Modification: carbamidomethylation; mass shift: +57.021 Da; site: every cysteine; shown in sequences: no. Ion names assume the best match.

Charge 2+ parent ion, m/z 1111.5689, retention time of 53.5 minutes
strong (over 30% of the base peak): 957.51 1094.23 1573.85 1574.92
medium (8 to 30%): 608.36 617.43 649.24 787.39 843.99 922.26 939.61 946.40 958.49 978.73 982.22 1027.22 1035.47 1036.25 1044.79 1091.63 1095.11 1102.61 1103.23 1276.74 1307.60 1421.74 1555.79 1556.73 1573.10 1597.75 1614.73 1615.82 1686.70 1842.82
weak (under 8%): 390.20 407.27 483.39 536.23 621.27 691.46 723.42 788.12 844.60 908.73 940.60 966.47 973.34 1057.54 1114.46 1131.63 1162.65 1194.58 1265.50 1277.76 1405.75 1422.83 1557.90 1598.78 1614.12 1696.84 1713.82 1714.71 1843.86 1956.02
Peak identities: 608.36: y5, 723.42: y6, 957.51: y8, 1091.63: y9, 1162.65: y10, 1276.74: y11, 1405.75: y12, 1573.85: y14, 787.39: y14(2+), 843.99: y15(2+), 908.73: y16(2+), 982.22: y17(2+), 407.27: b3, 536.23: b4, 649.24: b5, 946.40: b8, 1131.63: b10, 1265.50: b11, 1614.73: b14, 1713.82: b15, 1842.82: b16, 1956.02: b17, 978.73: b17(2+), 1035.47: b18(2+), 1555.79: y14-H2O, 1556.73: y14-NH3, 390.20: b3-NH3, 1114.46: b10-NH3, 1597.75: b14-NH3, 1696.84: b15-NH3, 621.27: a5, 1102.61: precursor-H2O(2+), 958.49: y8 13C, 1277.76: y11 13C, 1557.90: y14-NH3 13C, 1574.92: y14 13C, 1598.78: b14-NH3 13C, 1615.82: b14 13C, 1714.71: b15 13C, 1843.86: b16 13C
Potential peptides:
* CVFELPAENAK(+6)PHDVEINK(+6) (prob. 99%)
PTMs: a heavy SILAC label on K11 and a heavy SILAC label on K19; Chemical formula: C85[13C]12H152N26O31S; Mass error: -0.3 ppm; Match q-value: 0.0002; Protein: Vesicle-associated membrane protein-associated protein B (Vapb, Q9QY76); Protein positions: 121-139; Neutral mass: 2221.123 Da

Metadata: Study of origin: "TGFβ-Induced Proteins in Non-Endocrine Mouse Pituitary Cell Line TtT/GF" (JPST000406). Sample source (organism): Mus musculus. The proteins had been digested by trypsin. Instrument for these spectra: LTQ Orbitrap. Fragment m/z values are accurate only to about 0.5.